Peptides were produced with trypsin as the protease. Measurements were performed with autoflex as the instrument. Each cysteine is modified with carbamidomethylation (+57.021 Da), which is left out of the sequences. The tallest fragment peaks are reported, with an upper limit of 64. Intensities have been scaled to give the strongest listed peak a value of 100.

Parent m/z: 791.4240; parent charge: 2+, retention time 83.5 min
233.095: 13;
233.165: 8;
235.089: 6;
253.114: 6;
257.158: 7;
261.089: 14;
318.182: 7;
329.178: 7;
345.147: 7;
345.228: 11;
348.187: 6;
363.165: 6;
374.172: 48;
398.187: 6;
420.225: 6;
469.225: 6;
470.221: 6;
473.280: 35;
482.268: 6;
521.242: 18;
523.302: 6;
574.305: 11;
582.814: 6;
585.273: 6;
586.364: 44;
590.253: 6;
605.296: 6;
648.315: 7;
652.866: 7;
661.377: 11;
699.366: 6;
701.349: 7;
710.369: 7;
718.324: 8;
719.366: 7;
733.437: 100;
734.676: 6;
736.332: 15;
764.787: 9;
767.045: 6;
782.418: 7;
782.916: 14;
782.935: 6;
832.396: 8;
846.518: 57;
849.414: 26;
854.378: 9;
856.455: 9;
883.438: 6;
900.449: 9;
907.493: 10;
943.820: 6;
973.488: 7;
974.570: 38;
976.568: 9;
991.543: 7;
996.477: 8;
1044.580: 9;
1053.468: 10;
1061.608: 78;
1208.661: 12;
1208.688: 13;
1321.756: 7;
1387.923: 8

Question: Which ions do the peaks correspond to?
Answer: {"y3": 345.228, "y4": 473.280, "y5": 586.364, "y6": 733.437, "y7": 846.518, "y8": 974.570, "y9": 1061.608, "y10": 1208.688, "y11": 1321.756, "y11++": 661.377, "b2": 261.089, "b3": 374.172, "b4": 521.242, "b6": 736.332, "b7": 849.414, "b8": 996.477, "y2-NH3": 257.158, "y9-NH3": 1044.580, "y11-NH3++": 652.866, "b5-H2O": 590.253, "b6-H2O": 718.324, "b7-NH3": 832.396, "a2": 233.095, "precursor-H2O++": 782.418, "precursor-NH3++": 782.916, "SQL internal": 329.178, "LFS internal": 348.187, "FSQ internal": 363.165}

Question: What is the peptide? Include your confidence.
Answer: MELFSQLFIQAVR 99%

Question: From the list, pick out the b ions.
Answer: b2, b3, b4, b6, b7 and b8.